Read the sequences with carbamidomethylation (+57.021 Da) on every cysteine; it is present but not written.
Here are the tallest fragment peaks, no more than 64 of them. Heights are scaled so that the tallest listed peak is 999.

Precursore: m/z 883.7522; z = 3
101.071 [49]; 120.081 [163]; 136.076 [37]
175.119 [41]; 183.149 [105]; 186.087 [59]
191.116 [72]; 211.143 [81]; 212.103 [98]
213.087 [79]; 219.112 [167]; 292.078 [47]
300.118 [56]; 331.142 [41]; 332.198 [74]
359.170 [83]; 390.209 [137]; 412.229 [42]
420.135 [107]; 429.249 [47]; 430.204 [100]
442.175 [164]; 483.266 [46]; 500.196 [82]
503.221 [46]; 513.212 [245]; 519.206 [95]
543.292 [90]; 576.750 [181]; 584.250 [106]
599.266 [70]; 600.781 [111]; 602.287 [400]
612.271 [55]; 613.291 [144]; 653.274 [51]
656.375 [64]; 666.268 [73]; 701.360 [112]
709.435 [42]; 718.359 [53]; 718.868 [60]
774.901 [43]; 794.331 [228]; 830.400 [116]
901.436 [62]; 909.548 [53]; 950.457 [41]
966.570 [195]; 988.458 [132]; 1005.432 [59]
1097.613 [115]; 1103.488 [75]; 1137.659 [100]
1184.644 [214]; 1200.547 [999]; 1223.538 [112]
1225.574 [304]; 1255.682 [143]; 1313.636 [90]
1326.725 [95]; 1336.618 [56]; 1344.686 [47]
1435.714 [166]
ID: CMQVFQPNFALLPDSAEVPDGASR
Match probability: 99%
Modifications: only the fixed ones
Formula: C115H177N31O37S2
Monoisotopic mass: 2648.2363 Da
Precursor error: -0.6 ppm
Precursor neutral mass: 2648.235 Da
Residues the ladder does not order: C1-M2, P7-N8, F9-A10, P19-D20, G21-S23
Peak annotations:
101.071 [49] = Q immonium; 120.081 [163] = F immonium; 136.076 [37] = ?
175.119 [41] = y(1)+; 183.149 [105] = int LP-CO; 186.087 [59] = ?
191.116 [72] = int FA-CO; 211.143 [81] = int LP; 212.103 [98] = int PN
213.087 [79] = int PD; 219.112 [167] = int FA; 292.078 [47] = b(2)+
300.118 [56] = int PDS; 331.142 [41] = ?; 332.198 [74] = int FAL
359.170 [83] = int PNF; 390.209 [137] = y(4)+; 412.229 [42] = ?
420.135 [107] = b(3)+; 429.249 [47] = ?; 430.204 [100] = ?
442.175 [164] = ?; 483.266 [46] = ?; 500.196 [82] = int PDSAE
503.221 [46] = ?; 513.212 [245] = ?; 519.206 [95] = b(4)+
543.292 [90] = int PNFAL; 576.750 [181] = ?; 584.250 [106] = ?
599.266 [70] = int PDSAEV; 600.781 [111] = y(12)++; 602.287 [400] = y(6)+
612.271 [55] = ?; 613.291 [144] = ?; 653.274 [51] = ?
656.375 [64] = int PNFALL; 666.268 [73] = b(5)+; 701.360 [112] = y(7)+
709.435 [42] = ?; 718.359 [53] = ?; 718.868 [60] = ?
774.901 [43] = ?; 794.331 [228] = b(6)+; 830.400 [116] = y(8)+
901.436 [62] = y(9)+; 909.548 [53] = ?; 950.457 [41] = ?
966.570 [195] = ?; 988.458 [132] = y(10)+; 1005.432 [59] = b(8)+
1097.613 [115] = ?; 1103.488 [75] = y(11)+; 1137.659 [100] = ?
1184.644 [214] = ?; 1200.547 [999] = y(12)+; 1223.538 [112] = b(10)+
1225.574 [304] = ?; 1255.682 [143] = ?; 1313.636 [90] = y(13)+
1326.725 [95] = ?; 1336.618 [56] = b(11)+; 1344.686 [47] = ?
1435.714 [166] = ?

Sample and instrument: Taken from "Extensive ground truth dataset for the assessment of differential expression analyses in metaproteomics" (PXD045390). Digestion was done with trypsin. Instrument and fragmentation method: Orbitrap Exploris 480, HCD.